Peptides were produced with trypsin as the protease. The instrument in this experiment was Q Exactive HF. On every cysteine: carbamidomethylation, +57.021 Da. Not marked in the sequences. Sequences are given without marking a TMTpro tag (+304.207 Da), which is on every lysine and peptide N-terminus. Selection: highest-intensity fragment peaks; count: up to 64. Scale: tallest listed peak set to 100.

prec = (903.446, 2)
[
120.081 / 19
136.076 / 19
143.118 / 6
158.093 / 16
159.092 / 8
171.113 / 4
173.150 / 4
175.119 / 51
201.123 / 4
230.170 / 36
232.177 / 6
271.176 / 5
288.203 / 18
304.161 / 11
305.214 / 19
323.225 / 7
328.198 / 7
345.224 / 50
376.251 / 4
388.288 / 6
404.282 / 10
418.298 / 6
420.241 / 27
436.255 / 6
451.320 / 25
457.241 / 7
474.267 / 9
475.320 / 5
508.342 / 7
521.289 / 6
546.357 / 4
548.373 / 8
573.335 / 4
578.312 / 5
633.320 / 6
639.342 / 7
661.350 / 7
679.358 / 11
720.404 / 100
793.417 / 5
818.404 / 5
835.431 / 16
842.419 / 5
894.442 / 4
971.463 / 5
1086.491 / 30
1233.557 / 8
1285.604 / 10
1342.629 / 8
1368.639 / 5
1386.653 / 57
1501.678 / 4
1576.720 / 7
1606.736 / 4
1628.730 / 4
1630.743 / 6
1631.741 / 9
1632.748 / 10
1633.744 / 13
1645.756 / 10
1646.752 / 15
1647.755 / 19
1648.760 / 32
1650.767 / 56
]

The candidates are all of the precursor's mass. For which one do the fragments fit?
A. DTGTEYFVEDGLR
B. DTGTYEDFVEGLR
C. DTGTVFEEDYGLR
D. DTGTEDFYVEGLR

B, which is DTGTYEDFVEGLR. Matched b and y fragment ions: 11 for A, 17 for B, 9 for C and 12 for D.

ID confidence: high
Peak assignments: {"720.404": "y6", "1386.653": "y12", "175.119": "y1", "345.224": "y3", "1086.491": "b7", "420.241": "b1", "305.214": "tag ion", "120.081": "imm. F", "136.076": "imm. Y", "288.203": "y2", "158.093": "y1-NH3", "835.431": "y7", "679.358": "b4", "1285.604": "y11", "474.267": "y4", "1233.557": "b8", "328.198": "y3-NH3", "661.350": "b4-H2O", "457.241": "y4-NH3", "521.289": "b2", "143.118": "int GL-CO", "578.312": "b3", "971.463": "b6", "818.404": "y7-NH3", "1368.639": "y12-H2O", "271.176": "y2-NH3", "842.419": "b5", "894.442": "precursor-H2O(2+)", "573.335": "y5", "171.113": "int GL"}